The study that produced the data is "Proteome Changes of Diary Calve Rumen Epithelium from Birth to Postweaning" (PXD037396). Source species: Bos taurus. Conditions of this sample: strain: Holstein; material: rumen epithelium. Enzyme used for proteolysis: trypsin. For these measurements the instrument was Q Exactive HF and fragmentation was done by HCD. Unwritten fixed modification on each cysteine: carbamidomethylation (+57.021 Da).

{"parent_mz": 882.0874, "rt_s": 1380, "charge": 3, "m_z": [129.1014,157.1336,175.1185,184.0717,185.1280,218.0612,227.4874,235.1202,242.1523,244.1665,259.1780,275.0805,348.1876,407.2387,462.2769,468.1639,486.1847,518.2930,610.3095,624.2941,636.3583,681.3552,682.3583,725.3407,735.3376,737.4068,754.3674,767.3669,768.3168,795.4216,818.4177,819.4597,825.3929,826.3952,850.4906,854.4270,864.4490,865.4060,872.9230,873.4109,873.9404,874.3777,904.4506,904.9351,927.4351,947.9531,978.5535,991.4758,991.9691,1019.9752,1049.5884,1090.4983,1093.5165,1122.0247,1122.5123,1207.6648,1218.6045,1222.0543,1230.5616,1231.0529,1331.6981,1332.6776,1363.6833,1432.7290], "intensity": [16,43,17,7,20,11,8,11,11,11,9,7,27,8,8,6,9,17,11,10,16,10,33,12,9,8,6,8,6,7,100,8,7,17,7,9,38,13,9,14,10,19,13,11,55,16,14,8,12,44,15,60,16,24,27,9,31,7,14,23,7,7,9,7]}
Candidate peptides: {"AIGCGFGSSGGSSSTIKYTTTTSSSSR": "90%"}
Modified residues: only the fixed ones
Elemental formula: C107H174N32O44S
Mass error: +12.1 ppm
Share of listed intensity explained: 46%
Backbone bonds with an ion: 17 of 26
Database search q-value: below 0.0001
Order taken from the database: A1-I2, G10-S14, T22-S26
Fragment assignments:
  175.1185 y1
  624.2941 y6
  725.3407 y7
  826.3952 y8
  927.4351 y9
  1090.4983 y10
  1218.6045 y11
  1331.6981 y12
  1432.7290 y13
  904.4506 y18++
  947.9531 y19++
  991.4758 y20++
  1019.9752 y21++
  1093.5165 y22++
  1122.0247 y23++
  1230.5616 y25++
  185.1280 b2
  242.1523 b3
  1222.0543 y25-NH3++
  157.1336 a2
  218.0612 int(GC)
  275.0805 int(GCG)
  991.9691 y20++ 13C
  1231.0529 y25++ 13C